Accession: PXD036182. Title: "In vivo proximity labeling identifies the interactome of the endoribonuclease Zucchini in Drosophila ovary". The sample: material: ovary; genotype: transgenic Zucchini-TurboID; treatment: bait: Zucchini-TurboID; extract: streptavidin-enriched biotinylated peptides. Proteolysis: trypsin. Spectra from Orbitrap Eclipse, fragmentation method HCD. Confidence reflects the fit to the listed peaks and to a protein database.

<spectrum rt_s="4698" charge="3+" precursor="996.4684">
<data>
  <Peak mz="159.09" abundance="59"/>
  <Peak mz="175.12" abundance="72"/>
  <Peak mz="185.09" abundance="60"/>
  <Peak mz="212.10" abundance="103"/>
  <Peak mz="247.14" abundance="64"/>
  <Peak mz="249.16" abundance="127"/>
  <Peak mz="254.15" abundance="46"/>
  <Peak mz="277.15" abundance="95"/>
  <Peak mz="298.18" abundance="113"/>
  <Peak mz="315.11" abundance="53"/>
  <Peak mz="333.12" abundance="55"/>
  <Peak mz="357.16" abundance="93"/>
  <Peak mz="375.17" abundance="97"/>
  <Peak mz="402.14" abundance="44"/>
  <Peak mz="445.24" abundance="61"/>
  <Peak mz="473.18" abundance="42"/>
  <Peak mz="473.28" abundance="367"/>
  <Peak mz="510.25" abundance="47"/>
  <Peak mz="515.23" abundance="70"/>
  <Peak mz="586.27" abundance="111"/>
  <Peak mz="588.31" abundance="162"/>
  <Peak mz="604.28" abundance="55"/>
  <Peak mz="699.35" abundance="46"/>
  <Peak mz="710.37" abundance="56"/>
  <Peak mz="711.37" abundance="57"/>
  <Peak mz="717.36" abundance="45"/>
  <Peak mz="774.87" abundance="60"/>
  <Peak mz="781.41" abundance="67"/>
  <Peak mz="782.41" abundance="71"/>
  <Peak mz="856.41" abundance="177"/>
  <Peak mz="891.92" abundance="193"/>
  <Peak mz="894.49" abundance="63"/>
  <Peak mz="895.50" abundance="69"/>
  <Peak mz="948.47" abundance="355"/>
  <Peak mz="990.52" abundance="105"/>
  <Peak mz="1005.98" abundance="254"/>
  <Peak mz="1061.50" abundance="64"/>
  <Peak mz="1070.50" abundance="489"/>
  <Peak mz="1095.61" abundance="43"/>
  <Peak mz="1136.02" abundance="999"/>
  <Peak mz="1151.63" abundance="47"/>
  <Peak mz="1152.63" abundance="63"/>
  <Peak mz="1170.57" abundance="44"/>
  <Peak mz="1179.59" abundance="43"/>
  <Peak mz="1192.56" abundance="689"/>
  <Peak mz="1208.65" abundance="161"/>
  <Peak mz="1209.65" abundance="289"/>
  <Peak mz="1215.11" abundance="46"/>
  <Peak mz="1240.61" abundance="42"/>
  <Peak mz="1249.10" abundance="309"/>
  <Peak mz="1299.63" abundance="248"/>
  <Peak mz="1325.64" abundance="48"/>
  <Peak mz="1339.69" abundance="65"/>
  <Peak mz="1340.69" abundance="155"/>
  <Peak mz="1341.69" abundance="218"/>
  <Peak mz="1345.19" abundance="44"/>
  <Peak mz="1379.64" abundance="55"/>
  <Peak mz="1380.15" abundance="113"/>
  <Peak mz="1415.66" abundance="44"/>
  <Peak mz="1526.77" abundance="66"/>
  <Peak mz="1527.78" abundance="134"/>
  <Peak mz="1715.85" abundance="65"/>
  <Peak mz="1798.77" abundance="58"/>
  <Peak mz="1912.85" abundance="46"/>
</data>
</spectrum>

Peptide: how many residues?
Residue count: 26.

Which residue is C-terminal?
Arginine, i.e. R.

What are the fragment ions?
- y1, 175.12
- y4, 473.28
- y5, 588.31
- y13 2+, 774.87
- y14 2+, 856.41
- y15 2+, 891.92
- y16 2+, 948.47
- y17 2+, 1005.98
- y18 2+, 1070.50
- y19 2+, 1136.02
- y20 2+, 1192.56
- y21 2+, 1249.10
- y22 2+, 1299.63
- y23 2+, 1379.64
- b6, 604.28
- b7, 717.36
- y18-H2O 2+, 1061.50
- b3-H2O, 212.10
- b5-H2O, 473.18
- b6-H2O, 586.27
- b7-H2O, 699.35
- int AC[Carbamidomethyl]T-H2O, 315.11
- int AC[Carbamidomethyl]T, 333.12
- int C[Carbamidomethyl]TL-H2O, 357.16
- int C[Carbamidomethyl]TL, 375.17
- y23 2+ 13C, 1380.15

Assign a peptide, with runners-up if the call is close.
ASAC[Carbamidomethyl]TLLMEDLAYC[Carbamidomethyl]LTSEVRDDGQLR
Confidence: 99%
Probably mixed in: LYSTWMGGSILASLDTFK [z=2] - b2 277.15, y4 510.25, y6 710.37, y7 781.41, y8 894.49, y11 1151.63, y12 1208.65, y13 1339.69